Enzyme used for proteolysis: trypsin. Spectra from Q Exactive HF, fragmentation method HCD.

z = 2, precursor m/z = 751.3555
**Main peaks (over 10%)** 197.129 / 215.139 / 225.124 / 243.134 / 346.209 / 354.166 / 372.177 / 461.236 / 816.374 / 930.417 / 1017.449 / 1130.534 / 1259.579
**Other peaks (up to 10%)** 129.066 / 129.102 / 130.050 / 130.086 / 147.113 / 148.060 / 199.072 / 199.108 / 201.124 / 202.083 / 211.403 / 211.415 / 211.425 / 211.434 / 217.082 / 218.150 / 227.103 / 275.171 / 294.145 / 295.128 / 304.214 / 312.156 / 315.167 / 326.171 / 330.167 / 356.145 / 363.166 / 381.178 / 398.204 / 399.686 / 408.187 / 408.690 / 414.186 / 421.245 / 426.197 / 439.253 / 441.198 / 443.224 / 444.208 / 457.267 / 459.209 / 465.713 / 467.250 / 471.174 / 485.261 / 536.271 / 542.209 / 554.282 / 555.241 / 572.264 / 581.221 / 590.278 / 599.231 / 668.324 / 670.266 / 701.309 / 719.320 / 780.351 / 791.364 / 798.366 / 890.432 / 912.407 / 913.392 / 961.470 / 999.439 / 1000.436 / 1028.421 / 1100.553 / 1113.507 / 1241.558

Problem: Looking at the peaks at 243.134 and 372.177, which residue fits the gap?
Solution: Here the gap is 129.043, a match for glutamate (E) with its residue mass of 129.043.

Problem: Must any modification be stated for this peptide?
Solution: Yes. Modification list: deamidation on N10.

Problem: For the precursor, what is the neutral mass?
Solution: Taking the proton mass 1.00728 off the m/z and then multiplying by 2 gives 1500.696 Da.

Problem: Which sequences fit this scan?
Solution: EIELSNPEEN[Deamidated]AGAK [99%]

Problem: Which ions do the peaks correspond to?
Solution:
- y8, 816.374
- a2, 215.139
- y10, 1017.449
- b2, 243.134
- b3, 372.177
- b3-H2O, 354.166
- y9, 930.417
- b2-H2O, 225.124
- y5, 461.236
- y11, 1130.534
- y4, 346.209
- y12, 1259.579
- y6, 590.278
- y8 2+, 408.690
- y3, 275.171
- internal-PEE, 356.145
- y8-H2O, 798.366
- b4-H2O, 467.250
- b5-H2O, 554.282
- internal-ELS-H2O, 312.156
- y7, 719.320
- internal-ELS, 330.167
- internal-PEEN[Deamidated]A, 542.209
- y9-NH3, 913.392
- y1, 147.113
- y2-NH3, 201.124
- internal-SN, 202.083
- y12-H2O, 1241.558
- b4, 485.261
- y1-H2O, 129.102
- internal-AG, 129.066
- internal-PE, 227.103
- y9 2+, 465.713
- y7-H2O, 701.309
- y2, 218.150
- internal-PEEN[Deamidated], 471.174
- internal-PE-CO, 199.108
- internal-PEEN[Deamidated]AG, 599.231
- b6-H2O, 668.324
- a4, 457.267
- y6-H2O, 572.264
- y9-H2O, 912.407
- y10-H2O, 999.439
- y1-NH3, 130.086
- y5-NH3, 444.208
- internal-LSN, 315.167
- y8-H2O 2+, 399.686
- y11-NH3, 1113.507